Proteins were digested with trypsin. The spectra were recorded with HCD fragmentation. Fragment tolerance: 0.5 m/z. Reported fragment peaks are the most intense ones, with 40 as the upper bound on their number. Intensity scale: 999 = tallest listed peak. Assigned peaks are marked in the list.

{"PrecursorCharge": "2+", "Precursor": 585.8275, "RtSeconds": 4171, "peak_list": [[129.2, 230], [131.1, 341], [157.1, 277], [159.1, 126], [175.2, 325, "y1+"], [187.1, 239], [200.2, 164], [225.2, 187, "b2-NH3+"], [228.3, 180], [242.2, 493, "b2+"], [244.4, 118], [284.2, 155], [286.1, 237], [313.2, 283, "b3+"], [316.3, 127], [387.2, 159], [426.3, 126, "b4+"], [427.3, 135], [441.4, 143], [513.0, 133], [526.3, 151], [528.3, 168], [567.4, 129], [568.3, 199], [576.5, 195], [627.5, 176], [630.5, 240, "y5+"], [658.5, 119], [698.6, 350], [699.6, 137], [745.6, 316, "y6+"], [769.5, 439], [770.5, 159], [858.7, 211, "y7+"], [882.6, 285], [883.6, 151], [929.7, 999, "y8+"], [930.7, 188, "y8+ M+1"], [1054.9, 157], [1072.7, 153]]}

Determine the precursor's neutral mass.
1169.640 Da, calculated as (m/z − 1.00728) × 2.

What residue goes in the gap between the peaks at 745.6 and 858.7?
Observed difference: 113.1. Matching residue: leucine or isoleucine (L/I). Residue mass: 113.1.

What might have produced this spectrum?
IQAIDLNLDR
Match confidence: confident

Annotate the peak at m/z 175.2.
The peak at m/z 175.2 comes from y1+, that is, the last residue (R), charge 1+.

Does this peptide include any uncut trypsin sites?
There are none.